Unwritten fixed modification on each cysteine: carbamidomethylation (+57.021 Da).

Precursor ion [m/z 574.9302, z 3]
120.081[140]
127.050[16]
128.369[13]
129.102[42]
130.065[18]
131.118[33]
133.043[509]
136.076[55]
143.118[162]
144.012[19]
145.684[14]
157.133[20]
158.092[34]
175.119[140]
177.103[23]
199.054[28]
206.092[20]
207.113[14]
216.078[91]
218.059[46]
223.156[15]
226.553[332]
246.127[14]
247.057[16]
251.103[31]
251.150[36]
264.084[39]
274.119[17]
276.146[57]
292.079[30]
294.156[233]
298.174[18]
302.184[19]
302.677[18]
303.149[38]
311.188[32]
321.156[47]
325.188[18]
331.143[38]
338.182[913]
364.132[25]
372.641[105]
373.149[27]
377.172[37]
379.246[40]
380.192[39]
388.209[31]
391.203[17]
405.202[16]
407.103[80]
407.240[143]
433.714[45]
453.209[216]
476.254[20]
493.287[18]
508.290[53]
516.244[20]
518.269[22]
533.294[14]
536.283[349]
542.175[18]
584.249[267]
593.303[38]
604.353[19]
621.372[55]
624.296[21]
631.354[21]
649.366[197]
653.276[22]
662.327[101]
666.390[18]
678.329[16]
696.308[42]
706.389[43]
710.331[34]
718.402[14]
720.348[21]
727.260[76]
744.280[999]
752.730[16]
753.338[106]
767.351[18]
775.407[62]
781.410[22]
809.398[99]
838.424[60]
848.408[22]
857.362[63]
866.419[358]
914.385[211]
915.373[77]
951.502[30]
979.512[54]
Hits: {"GVHIEICGICMDYR": "99%"}
Elemental formula: C72H115N21O22S3
Precursor error: +0.0 ppm
Matched intensity: 74%
Backbone bonds with an ion: 11 of 13
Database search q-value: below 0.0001
Organism: Fervidobacterium pennivorans
Observed mass: 1721.769 Da
Order not shown by the fragments: G1-H3
Ion assignments: 744.280 -> y5, 338.182 -> y2, 133.043 -> C(cam) immonium, 866.419 -> b8, 536.283 -> b5, 584.249 -> y4, 294.156 -> b3, 453.209 -> y3, 914.385 -> y7, 649.366 -> b6, 407.240 -> b4, 175.119 -> y1, 372.641 -> y5²⁺, 809.398 -> b7, 407.103 -> internal CMD, 727.260 -> y5-NH3, 857.362 -> y6, 838.424 -> a8, 276.146 -> b3-H2O, 621.372 -> a6, 136.076 -> Y immonium, 508.290 -> a5, 321.156 -> y2-NH3, 218.059 -> internal CG, 433.714 -> b8²⁺, 129.102 -> a2, 379.246 -> a4, 380.192 -> internal HIE, 264.084 -> internal CM-CO, 331.143 -> internal ICG, 251.150 -> internal HI, 158.092 -> y1-NH3, 292.079 -> internal CM, 364.132 -> y5-NH3²⁺, 518.269 -> b5-H2O, 848.408 -> b8-H2O, 631.354 -> b6-H2O, 325.188 -> b6²⁺, 274.119 -> internal IC, 405.202 -> b7²⁺, 223.156 -> internal HI-CO, 246.127 -> internal IC-CO

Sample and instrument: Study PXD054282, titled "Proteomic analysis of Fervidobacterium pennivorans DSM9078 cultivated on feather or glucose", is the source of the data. Sample source (organism): Fervidobacterium pennivorans DSM 9078. Sample conditions: strain: DSM 9078; genome: CP003260. The enzyme used for digestion was trypsin. Spectra were acquired on Orbitrap Exploris 480.